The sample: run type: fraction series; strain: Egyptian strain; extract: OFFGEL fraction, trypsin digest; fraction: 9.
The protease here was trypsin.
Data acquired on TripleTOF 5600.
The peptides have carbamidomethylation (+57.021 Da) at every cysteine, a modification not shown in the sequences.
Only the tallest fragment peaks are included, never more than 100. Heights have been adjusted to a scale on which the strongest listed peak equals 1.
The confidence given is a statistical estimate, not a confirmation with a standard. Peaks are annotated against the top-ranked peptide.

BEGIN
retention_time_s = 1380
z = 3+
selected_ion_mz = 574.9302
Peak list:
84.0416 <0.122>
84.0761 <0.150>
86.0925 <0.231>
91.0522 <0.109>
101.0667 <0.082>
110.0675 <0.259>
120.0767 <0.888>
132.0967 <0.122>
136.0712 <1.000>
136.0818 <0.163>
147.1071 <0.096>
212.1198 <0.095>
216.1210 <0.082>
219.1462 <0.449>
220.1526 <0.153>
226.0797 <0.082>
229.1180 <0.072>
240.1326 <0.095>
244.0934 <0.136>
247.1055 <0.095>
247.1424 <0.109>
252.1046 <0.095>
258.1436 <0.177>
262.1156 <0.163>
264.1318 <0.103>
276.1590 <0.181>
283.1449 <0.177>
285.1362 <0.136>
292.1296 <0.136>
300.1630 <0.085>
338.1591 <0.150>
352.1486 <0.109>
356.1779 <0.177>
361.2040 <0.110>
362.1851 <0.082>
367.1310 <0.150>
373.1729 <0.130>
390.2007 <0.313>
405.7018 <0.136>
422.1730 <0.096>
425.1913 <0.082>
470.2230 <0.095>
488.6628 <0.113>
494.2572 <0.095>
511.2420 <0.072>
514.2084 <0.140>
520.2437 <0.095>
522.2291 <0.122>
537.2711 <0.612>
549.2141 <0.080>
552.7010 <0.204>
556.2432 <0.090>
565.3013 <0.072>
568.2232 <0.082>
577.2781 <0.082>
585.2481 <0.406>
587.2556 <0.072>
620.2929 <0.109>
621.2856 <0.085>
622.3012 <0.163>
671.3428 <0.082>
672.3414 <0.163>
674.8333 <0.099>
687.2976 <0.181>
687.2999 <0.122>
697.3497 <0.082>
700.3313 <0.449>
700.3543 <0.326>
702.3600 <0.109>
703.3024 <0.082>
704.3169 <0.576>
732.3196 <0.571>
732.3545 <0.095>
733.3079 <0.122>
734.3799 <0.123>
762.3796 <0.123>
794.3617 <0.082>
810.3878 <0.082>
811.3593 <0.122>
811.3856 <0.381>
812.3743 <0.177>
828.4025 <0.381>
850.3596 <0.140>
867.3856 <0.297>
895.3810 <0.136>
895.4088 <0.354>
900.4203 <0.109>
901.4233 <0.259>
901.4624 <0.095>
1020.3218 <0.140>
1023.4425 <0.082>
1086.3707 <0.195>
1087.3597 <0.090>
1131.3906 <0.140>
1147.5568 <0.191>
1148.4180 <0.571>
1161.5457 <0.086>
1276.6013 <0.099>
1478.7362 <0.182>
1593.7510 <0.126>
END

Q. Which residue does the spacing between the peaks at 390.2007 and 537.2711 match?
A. With a residue mass of 147.0684, phenylalanine (F) matches the gap of 147.0704.

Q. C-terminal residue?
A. It is lysine (K).

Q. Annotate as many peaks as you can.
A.
* 276.16 = y2
* 390.20 = y3
* 537.27 = y4
* 700.33 = y5
* 828.40 = y6
* 356.18 = b3
* 470.22 = b4
* 585.25 = b5
* 732.32 = b6
* 895.38 = b7
* 1023.44 = b8
* 258.14 = y2-H2O
* 373.17 = y3-NH3
* 520.24 = y4-NH3
* 810.39 = y6-H2O
* 811.36 = y6-NH3
* 405.70 = y6-H2O^2
* 338.16 = b3-H2O
* 568.22 = b5-NH3
* 704.32 = a6
* 867.39 = a7
* 425.19 = int. YFN
* 514.21 = int. FHND

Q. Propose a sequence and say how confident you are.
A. AFHNDFYQYFNEK, 99%

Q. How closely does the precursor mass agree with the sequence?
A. The error is +12.4 ppm relative to the theoretical m/z of 574.9231.

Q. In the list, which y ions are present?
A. y2, y3, y4, y5 and y6.

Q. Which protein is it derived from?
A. EF-hand domain-containing protein (MS3_00008780, A0A922LFQ5), residues 135 to 147 (not unique: other genes encoding it, 1).

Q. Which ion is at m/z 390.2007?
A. m/z 390.2007 is assigned as y3, that is, the last 3 residues (NEK), charge 1+.